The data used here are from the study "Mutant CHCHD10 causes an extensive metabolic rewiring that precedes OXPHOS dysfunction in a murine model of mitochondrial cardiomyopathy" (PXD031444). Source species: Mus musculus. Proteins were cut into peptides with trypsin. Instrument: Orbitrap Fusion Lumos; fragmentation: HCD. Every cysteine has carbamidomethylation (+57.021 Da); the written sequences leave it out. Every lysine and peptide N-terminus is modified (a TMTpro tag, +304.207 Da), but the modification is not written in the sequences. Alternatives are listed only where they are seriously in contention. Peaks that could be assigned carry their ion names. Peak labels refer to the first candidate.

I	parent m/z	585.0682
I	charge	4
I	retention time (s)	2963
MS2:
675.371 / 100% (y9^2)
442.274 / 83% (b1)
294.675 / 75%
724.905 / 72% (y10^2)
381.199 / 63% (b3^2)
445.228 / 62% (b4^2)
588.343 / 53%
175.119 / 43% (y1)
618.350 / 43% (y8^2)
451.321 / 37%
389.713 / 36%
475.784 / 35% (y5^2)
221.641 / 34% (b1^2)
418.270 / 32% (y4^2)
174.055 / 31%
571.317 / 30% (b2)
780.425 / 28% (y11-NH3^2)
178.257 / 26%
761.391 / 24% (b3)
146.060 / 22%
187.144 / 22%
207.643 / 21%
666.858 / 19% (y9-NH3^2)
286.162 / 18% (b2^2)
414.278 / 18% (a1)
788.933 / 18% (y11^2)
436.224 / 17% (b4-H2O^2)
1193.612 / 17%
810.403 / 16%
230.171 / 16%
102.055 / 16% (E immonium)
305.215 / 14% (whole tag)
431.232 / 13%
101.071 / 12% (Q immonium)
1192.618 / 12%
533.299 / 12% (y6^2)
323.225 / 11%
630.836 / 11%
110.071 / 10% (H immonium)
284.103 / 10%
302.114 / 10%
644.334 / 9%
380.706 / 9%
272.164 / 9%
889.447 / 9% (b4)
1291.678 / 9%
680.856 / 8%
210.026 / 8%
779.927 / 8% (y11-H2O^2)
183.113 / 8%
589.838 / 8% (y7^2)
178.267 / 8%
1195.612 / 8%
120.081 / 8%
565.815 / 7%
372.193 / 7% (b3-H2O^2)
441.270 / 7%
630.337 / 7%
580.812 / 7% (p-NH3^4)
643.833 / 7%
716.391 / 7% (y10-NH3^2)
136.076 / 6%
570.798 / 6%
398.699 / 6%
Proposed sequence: HEW(kyn)QVNGLDDIKDR
Assignment confidence: 90%
PTMs: oxidation to kynurenine on W3 | Share of listed intensity explained: 60% | Backbone bonds with an ion: 11 of 13 | Species: Mus musculus | Measured neutral mass: 2336.244 Da | Residues whose order the peaks leave open: I11-D13